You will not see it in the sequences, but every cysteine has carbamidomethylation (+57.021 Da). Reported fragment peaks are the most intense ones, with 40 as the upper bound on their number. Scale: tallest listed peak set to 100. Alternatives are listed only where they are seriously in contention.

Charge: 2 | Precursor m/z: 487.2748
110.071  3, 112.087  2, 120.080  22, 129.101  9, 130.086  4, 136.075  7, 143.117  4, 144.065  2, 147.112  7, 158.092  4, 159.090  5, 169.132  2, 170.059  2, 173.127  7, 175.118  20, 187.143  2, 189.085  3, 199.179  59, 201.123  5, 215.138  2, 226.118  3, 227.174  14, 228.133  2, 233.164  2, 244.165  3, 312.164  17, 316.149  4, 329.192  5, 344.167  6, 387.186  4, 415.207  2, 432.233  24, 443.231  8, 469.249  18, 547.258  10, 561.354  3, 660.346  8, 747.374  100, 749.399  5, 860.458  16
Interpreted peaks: y1+ +R at 175.118; y3+ +AW at 432.233; y4+ +D at 547.258; y5+ +L at 660.346; y6+ +S at 747.374; y7+ +I at 860.458; b2+ +II at 227.174; y1-NH3+ at 158.092; y2-NH3+ at 344.167; y3-NH3+ at 415.207; a2+ at 199.179; internal IS-CO at 173.127; internal IS at 201.123; internal SLD at 316.149; internal SLDA at 387.186; R-NH3 immonium at 112.087; W immonium at 159.090
Potential peptides:
1) IISLDAWR	0.99
Modified residues: none
Elemental formula: C45H72N12O12
Cleavages seen: 6 of 7
Observed mass: 972.535 Da
Residues the ladder does not order: A6-W7

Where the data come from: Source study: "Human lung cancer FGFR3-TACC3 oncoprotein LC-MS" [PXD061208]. The biological source of the sample is Homo sapiens. Protein cleavage by trypsin. Mass spectrometer: Orbitrap Exploris 480. Fragmentation method: HCD.